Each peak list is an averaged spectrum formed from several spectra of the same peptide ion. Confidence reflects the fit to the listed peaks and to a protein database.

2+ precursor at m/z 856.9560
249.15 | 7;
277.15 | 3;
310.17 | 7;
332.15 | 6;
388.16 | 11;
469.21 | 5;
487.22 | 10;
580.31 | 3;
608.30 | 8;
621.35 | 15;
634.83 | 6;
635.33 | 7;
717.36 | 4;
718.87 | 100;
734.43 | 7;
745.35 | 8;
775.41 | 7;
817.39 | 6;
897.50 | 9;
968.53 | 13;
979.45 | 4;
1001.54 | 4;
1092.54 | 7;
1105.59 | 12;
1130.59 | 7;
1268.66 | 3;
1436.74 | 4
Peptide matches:
* YLPAYHAYLPTLYK	0.99
Molecular formula: C86H121N17O20
Explained intensity: 87%
Backbone bonds with an ion: 9 of 13
Order taken from the database: P3-A4, P10-L12, Y13-K14
What each peak is:
mz,ion
310.17,y2
621.35,y5
734.43,y6
897.50,y7
968.53,y8
1105.59,y9
1268.66,y10
634.83,y10++
1436.74,y12
718.87,y12++
775.41,y13++
277.15,b2
608.30,b5
745.35,b6
979.45,b8
1092.54,b9
249.15,a2
580.31,a5
717.36,a6
332.15,PAY internal
469.21,PAYH internal
635.33,y10++ 13C

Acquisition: Source species: Zea mays. Tandem mass spectra were obtained by CID.